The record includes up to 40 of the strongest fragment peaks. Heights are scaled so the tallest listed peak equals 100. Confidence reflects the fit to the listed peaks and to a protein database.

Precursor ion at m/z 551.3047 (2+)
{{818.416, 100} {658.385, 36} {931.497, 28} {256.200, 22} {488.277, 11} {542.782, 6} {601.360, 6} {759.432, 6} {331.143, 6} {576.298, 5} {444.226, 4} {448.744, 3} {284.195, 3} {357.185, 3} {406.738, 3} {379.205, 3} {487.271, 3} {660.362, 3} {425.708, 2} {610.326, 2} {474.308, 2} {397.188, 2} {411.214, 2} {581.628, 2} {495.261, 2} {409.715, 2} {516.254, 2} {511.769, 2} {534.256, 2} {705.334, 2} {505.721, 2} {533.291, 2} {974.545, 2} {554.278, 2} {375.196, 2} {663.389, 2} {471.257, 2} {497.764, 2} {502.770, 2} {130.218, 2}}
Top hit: (cam)-LLC(cam)GLLAER
Certainty: 0.90
Modified residues: carbamidomethylation on the N-terminus and carbamidomethylation on C3
Molecular formula: C47H84N14O14S
Backbone bonds with an ion: 6 of 8
Residues whose order the peaks leave open: A7-R9
Ion assignments:
{{818.416, 100}[y7+] {658.385, 36}[y6+] {931.497, 28}[y8+] {256.200, 22}[a2+] {488.277, 11}[y4+] {542.782, 6}[unknown] {601.360, 6}[y5+] {759.432, 6}[unknown] {331.143, 6}[int LC(cam)G] {576.298, 5}[unknown] {444.226, 4}[b3+] {448.744, 3}[unknown] {284.195, 3}[b2+] {357.185, 3}[y3-H2O+] {406.738, 3}[unknown] {379.205, 3}[unknown] {487.271, 3}[unknown] {660.362, 3}[unknown] {425.708, 2}[unknown] {610.326, 2}[unknown] {474.308, 2}[unknown] {397.188, 2}[unknown] {411.214, 2}[unknown] {581.628, 2}[unknown] {495.261, 2}[unknown] {409.715, 2}[y7++] {516.254, 2}[unknown] {511.769, 2}[unknown] {534.256, 2}[unknown] {705.334, 2}[unknown] {505.721, 2}[unknown] {533.291, 2}[unknown] {974.545, 2}[unknown] {554.278, 2}[unknown] {375.196, 2}[y3+] {663.389, 2}[unknown] {471.257, 2}[y4-NH3+] {497.764, 2}[unknown] {502.770, 2}[unknown] {130.218, 2}[unknown]}

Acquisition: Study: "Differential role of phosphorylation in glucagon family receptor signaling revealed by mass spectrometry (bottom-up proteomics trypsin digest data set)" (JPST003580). organism=Homo sapiens. Experimental condition: strain: FreeStyle 293-F; material: cells; treatment: glucagon (1-29); dose: 1 µM; time: 10 min. Digestion of the proteins employed trypsin.